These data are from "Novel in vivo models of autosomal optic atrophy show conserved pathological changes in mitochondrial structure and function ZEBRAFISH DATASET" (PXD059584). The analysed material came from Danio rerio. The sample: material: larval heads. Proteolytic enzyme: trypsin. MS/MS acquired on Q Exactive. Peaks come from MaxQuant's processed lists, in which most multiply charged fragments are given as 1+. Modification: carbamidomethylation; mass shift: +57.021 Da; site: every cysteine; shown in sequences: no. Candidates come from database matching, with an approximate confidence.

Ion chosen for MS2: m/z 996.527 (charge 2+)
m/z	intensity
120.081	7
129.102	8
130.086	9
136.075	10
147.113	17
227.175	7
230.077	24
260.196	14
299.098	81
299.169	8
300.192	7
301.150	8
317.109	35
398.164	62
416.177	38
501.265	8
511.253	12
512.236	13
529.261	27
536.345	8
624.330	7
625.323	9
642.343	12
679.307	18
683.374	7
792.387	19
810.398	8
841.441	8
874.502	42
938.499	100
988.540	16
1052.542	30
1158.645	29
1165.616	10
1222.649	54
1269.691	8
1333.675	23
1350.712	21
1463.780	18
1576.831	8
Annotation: y1 = 147.113, y2 = 260.196, y4 = 536.345, y5 = 683.374, y7 = 841.441, y8 = 938.499, y9 = 1052.542, y10 = 1165.616, y11 = 1222.649, y12 = 1350.712, y13 = 1463.780, b2 = 230.077, b3 = 317.109, b4 = 416.177, b5 = 529.261, b6 = 642.343, y1-H2O = 129.102, y1-NH3 = 130.086, y8-CH4SO = 874.502, y9-CH4SO = 988.540, y11-CH4SO = 1158.645, y12-NH3 = 1333.675, b3-H2O = 299.098, b4-H2O = 398.164, b5-H2O = 511.253, b5-NH3 = 512.236, b6-H2O = 624.330, b6-NH3 = 625.323, b8-NH3 = 810.398, a5 = 501.265, internal LL = 227.175, internal LQG = 299.169, internal SVL = 300.192, internal NSV = 301.150, internal PGTM(+15.99)YI = 679.307, imm. Y = 136.075
Proposed peptide: DNSVLLQGLNPGTM(+15.99)YIIK
P(correct): 0.99
Molecular formula: C88H146N22O28S | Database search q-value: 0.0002 | Order taken from the database: D1-N2, G12-T13, Y15-I16